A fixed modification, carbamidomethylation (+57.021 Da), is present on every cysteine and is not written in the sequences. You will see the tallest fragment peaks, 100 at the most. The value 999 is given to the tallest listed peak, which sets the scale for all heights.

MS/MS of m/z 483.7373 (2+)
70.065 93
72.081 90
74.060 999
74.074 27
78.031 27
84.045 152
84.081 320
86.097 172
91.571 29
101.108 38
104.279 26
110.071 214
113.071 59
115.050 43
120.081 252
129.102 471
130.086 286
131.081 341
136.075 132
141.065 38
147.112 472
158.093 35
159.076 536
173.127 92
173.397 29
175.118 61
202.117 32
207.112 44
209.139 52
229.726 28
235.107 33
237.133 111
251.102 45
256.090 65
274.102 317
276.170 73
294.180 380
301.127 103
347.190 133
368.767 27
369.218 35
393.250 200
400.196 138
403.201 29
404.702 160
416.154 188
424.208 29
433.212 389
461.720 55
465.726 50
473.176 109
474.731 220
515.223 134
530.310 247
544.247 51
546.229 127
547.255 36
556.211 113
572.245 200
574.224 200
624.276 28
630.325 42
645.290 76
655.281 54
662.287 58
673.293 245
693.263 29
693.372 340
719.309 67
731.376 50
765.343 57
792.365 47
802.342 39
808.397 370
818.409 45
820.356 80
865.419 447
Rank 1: TGDYHVFK
Chance of being right: 99%
Not ruled out: none in contention
Modified residues: none | Formula: C45H63N11O13 | Monoisotopic mass: 965.4607 Da | Precursor mass error: -0.7 ppm | Share of listed intensity explained: 82% | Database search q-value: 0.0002 | Protein: Adenylyl-sulfate reductase subunit alpha (aprA, A0A9E4N5I0) | Neutral mass: 965.460 Da | Order not fixed by the main ion series: none
Interpreted peaks:
m/z 72.081: imm(V)
m/z 74.060: a1
m/z 84.081: imm(K-NH3)
m/z 101.108: imm(K)
m/z 110.071: imm(H)
m/z 120.081: imm(F)
m/z 129.102: y1-H2O
m/z 130.086: y1-NH3
m/z 131.081: a2
m/z 136.075: imm(Y)
m/z 141.065: b2-H2O
m/z 147.112: y1
m/z 159.076: b2
m/z 209.139: internal HV-CO
m/z 237.133: internal HV
m/z 256.090: b3-H2O
m/z 274.102: b3
m/z 276.170: y2-H2O
m/z 294.180: y2
m/z 301.127: internal YH
m/z 347.190: y5²⁺
m/z 393.250: y3
m/z 400.196: internal YHV
m/z 404.702: y6²⁺
m/z 416.154: internal DYH
m/z 424.208: y7-H2O²⁺
m/z 433.212: y7²⁺
m/z 473.176: internal GDYH
m/z 474.731: p-H2O²⁺
m/z 515.223: internal DYHV
m/z 530.310: y4
m/z 546.229: a5
m/z 556.211: b5-H2O
m/z 574.224: b5
m/z 655.281: b6-H2O
m/z 673.293: b6
m/z 693.372: y5
m/z 792.365: a7
m/z 808.397: y6
m/z 820.356: b7
m/z 865.419: y7

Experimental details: Metaproteomic study of gill tissue from the lucinid clam Loripes orbiculatus collected in intertidal seagrass meadows at two sites, characterising the sulfur-oxidizing symbiont and a novel intracellular Shewanella symbiont. Twenty specimens (10 per site) were analysed. The sample: organism: Loripes orbiculatus with symbionts (Candidatus Thiodiazotropha taylori, Shewanella sp.); material: gill tissue; setting: intertidal seagrass sediment. The peptides come from proteins digested with trypsin. Data were collected with HCD fragmentation on Q Exactive HF.